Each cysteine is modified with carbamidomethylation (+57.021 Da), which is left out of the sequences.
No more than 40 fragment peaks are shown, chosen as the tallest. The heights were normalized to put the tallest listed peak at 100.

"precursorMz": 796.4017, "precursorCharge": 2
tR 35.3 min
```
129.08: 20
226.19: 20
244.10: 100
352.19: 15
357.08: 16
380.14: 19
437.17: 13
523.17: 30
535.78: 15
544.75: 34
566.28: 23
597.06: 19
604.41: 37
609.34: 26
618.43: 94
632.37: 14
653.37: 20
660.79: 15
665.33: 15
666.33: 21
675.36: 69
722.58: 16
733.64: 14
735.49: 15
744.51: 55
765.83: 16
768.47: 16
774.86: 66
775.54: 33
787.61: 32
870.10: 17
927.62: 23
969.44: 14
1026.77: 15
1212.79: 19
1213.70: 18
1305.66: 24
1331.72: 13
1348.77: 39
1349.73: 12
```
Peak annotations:
244.10 y2 +PK
357.08 y3 +L
632.37 y5 +QF
733.64 y6 +T
927.62 y8 +GH
1026.77 y9 +V
1212.79 y11 +GE
675.36 y12^2+ +H
380.14 b4
437.17 b5 +G
566.28 b6 +E
665.33 b7 +V
722.58 b8 +G
544.75 b11^2+ +HTQ
618.43 b12^2+ +F
1348.77 b13 +L
129.08 y1-H2O
226.19 y2-H2O
352.19 a4
1331.72 b13-NH3 or y12-H2O
787.61 precursor-H2O^2+
1213.70 y11 isotope
Sequences that fit: {"(+43.01)-GAAHGEVGHTQFLPK": "moderate, 70%", "none of these": "very low, 30%"}

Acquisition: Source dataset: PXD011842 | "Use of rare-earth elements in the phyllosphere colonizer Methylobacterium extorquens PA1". The sample analysed here came from Methylorubrum extorquens PA1. Conditions of this sample: strain: PA1; material: bacterial cells. Digestion was done with trypsin. How were the spectra acquired? On Orbitrap Fusion, using HCD. Low-resolution MS/MS; allow 0.5 m/z on fragment masses.